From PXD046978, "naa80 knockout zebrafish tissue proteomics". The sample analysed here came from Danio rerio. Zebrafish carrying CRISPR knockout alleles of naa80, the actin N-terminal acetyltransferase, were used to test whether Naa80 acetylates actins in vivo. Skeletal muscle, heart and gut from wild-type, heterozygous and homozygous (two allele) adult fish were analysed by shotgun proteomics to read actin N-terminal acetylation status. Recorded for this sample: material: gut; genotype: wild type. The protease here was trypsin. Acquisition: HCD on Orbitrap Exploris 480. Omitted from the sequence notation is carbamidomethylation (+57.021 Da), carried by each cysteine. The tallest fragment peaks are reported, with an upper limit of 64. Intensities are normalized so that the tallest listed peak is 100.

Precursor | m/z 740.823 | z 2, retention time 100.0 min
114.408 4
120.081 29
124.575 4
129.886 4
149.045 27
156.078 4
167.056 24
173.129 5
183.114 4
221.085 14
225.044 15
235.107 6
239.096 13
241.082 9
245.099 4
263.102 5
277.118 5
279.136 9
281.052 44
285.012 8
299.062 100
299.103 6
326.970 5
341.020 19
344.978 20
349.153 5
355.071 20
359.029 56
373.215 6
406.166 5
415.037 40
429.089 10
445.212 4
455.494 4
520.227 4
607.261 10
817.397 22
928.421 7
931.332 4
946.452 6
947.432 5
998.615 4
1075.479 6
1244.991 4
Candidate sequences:
- [Acetyl]-TDFEEPLSDEEK - high
PTMs: acetylation on the N-terminus; Bond coverage: 5 of 11; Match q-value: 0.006; From protein: F-actin-capping protein subunit alpha (capza1b, Q6ZM50); Taxon: Danio rerio; Neutral mass: 1479.631 Da; Order not shown by the fragments: T1-F3, P6-L7, D9-K12
Fragment annotation:
mz,ion
120.081,imm F
241.082,b2-H2O
406.166,b3
520.227,y4
607.261,y5
817.397,y7
928.421,y8-H2O
946.452,y8
1075.479,y9